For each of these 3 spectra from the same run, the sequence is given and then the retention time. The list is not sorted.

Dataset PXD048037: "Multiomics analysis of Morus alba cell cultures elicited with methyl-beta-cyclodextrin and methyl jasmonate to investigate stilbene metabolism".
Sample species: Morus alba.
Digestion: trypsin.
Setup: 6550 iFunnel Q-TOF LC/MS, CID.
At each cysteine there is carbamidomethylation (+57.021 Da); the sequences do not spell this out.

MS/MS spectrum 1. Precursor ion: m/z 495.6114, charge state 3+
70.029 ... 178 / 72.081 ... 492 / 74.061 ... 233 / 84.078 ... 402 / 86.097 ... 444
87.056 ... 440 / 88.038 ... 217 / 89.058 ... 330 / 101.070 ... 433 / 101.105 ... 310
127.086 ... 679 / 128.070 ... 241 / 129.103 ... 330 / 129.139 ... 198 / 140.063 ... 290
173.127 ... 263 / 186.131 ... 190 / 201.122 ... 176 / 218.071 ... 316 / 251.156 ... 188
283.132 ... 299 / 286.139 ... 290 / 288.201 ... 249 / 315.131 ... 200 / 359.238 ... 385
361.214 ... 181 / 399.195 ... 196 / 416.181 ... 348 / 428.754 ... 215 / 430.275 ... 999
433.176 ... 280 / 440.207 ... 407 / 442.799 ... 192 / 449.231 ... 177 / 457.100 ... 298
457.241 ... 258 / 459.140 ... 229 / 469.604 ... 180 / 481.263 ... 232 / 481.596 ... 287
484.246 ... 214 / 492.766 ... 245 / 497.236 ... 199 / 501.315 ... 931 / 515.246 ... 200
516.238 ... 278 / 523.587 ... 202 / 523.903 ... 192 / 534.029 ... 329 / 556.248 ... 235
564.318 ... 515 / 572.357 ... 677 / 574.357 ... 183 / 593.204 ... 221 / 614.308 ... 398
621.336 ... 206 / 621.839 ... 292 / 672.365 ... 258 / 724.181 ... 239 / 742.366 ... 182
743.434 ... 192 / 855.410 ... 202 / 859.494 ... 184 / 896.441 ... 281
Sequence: VTNEAVQK(carb)AAAALR - good
Peak identities: 430.275 y(4), 501.315 y(5), 572.357 y(6), 72.081 imm. V, 86.097 imm. L/I, 87.056 imm. N, 101.070 imm. Q, 614.308 b(6), 359.238 y(3), 896.441 b(8)-17, 173.127 a(2), 457.241 b(8)^2, 288.201 y(2), 492.766 b(9)^2, 74.061 imm. T, 484.246 b(9)-17^2, 315.131 internal-NEA, 515.246 b(5), 497.236 b(5)-18, 743.434 y(7), 251.156 y(5)^2, 742.366 b(7), 201.122 b(2)
RT: 58.0 min

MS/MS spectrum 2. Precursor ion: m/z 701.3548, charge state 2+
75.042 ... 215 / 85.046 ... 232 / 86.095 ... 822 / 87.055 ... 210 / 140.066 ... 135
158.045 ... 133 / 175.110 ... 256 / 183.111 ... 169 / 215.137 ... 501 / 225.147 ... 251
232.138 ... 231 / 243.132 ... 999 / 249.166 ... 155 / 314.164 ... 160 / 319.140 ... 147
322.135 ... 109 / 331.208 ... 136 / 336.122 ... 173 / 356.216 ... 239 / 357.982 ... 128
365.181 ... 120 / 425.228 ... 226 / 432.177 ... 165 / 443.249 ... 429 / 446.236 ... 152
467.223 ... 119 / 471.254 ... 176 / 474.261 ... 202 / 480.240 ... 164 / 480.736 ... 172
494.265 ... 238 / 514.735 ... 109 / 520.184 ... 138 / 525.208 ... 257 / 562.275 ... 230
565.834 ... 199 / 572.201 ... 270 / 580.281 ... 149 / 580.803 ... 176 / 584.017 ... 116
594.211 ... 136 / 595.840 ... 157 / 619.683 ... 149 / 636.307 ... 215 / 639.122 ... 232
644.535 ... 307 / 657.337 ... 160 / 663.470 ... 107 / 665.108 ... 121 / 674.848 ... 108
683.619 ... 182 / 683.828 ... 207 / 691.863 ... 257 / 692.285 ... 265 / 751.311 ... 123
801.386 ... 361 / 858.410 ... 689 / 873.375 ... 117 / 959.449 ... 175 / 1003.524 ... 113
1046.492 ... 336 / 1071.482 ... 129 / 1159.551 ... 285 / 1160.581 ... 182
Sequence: LELSTGGSYYVGR - firm
Peak identities: 243.132 b(2), 86.095 imm. L/I, 858.410 y(8), 215.137 a(2), 443.249 b(4), 801.386 y(7), 1046.492 y(10), 1159.551 y(11), 356.216 b(3), 494.265 y(4), 232.138 y(2), 425.228 b(4)-18, 636.307 y(12)-17^2, 959.449 y(9), 480.240 y(9)^2, 657.337 y(5), 580.281 y(11)^2, 331.208 y(3), 1071.482 b(10), 514.735 y(10)-18^2
RT: 52.5 min

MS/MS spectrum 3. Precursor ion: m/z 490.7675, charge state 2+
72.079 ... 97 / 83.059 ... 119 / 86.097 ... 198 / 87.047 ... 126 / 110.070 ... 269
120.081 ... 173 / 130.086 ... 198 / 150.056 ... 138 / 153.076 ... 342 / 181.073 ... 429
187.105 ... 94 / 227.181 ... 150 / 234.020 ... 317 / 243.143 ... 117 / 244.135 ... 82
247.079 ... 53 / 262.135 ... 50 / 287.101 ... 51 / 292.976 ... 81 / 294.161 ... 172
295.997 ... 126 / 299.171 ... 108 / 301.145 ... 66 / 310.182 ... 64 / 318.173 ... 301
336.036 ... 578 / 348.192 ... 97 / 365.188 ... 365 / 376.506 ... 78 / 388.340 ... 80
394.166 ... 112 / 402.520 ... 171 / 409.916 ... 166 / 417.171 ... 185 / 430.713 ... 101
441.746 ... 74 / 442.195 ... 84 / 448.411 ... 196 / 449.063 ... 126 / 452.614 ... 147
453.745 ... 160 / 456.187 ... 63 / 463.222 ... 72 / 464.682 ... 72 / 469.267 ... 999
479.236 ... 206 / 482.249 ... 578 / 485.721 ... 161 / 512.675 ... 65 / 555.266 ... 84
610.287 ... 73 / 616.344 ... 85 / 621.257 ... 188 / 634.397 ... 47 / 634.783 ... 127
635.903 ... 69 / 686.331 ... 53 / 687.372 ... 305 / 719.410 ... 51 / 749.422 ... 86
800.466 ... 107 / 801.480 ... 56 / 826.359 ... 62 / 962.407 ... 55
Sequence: (carb)-HIANLAGNK - good
Peak identities: 482.249 precursor-17^2, 181.073 b(1), 365.188 b(3), 153.076 a(1), 687.372 y(7), 318.173 y(3), 110.070 imm. H, 479.236 b(4), 86.097 imm. L/I, 130.086 y(1)-17, 294.161 b(2), 243.143 y(5)-17^2, 299.171 internal-IAN, 800.466 y(8), 616.344 y(6), 301.145 y(3)-17
RT: 27.5 min